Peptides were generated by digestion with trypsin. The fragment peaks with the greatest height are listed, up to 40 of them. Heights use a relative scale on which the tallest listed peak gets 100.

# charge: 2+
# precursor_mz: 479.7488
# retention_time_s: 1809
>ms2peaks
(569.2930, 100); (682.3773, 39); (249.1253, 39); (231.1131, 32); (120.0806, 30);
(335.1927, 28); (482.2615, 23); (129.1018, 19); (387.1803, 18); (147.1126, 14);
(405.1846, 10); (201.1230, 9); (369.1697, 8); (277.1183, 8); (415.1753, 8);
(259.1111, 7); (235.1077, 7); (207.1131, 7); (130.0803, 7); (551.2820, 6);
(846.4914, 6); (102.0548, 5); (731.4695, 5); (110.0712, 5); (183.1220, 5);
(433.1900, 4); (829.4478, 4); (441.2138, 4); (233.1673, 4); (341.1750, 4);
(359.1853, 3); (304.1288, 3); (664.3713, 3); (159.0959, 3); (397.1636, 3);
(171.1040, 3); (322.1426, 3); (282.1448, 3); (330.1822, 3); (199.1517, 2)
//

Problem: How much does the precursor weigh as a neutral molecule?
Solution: 957.483 Da = 2 × (m/z − 1.00728).

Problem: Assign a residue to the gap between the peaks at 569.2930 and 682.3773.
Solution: Difference 113.0843, in line with leucine or isoleucine (L/I) (residue mass 113.0841).

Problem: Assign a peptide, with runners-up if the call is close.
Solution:
- EFISFSTK 99%

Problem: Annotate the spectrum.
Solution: y1 147.1126; y3 335.1927; y4 482.2615; y5 569.2930; y6 682.3773; y7 829.4478; b2 277.1183; y1-H2O 129.1018; y5-H2O 551.2820; y6-H2O 664.3713; b2-H2O 259.1111; a1 102.0548; a2 249.1253; IS internal 201.1230; SF-CO internal 207.1131; SF internal 235.1077; SFS-H2O internal 304.1288; SFS internal 322.1426; immonium F 120.0806

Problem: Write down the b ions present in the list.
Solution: b2.